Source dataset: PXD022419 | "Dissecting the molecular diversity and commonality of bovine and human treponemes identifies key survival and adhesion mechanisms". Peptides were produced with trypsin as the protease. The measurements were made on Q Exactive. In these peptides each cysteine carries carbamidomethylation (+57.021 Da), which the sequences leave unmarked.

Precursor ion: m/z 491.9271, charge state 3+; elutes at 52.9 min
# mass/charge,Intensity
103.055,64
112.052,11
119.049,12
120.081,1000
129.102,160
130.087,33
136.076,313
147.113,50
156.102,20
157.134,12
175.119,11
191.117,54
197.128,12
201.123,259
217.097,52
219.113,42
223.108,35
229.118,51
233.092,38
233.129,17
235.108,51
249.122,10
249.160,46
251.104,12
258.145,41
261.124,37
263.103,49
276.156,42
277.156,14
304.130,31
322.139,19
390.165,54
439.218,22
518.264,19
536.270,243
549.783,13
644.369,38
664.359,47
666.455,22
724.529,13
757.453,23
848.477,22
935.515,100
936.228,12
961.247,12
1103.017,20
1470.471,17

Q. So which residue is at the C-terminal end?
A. K, lysine.

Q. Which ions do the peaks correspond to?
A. 147.113 -> y1 +K | 276.156 -> y2 +E | 439.218 -> y3 +Y | 536.270 -> y4 +P | 664.359 -> y5 +K | 848.477 -> y7 +AL | 935.515 -> y8 +S | 263.103 -> b2 +FD | 129.102 -> y1-H2O | 130.087 -> y1-NH3 | 258.145 -> y2-H2O | 518.264 -> y4-H2O | 235.108 -> a2 | 201.123 -> int DI-CO | 223.108 -> int YS-CO | 229.118 -> int DI | 233.092 -> int YS-H2O | 233.129 -> int PY-CO | 249.160 -> int IY-CO | 251.104 -> int YS | 261.124 -> int PY | 277.156 -> int IY | 304.130 -> int YSA-H2O | 322.139 -> int YSA | 390.165 -> int PYE | 120.081 -> imm F | 136.076 -> imm Y

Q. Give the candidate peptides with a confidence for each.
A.
  FDIYSALKPYEK, very high

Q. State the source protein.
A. DUF4153 domain-containing protein (TPE_0424, S5ZS79, Treponema pedis), residues 469 to 480.

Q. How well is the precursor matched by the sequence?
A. That is an error of +2.9 ppm, since the calculated m/z is 491.9257.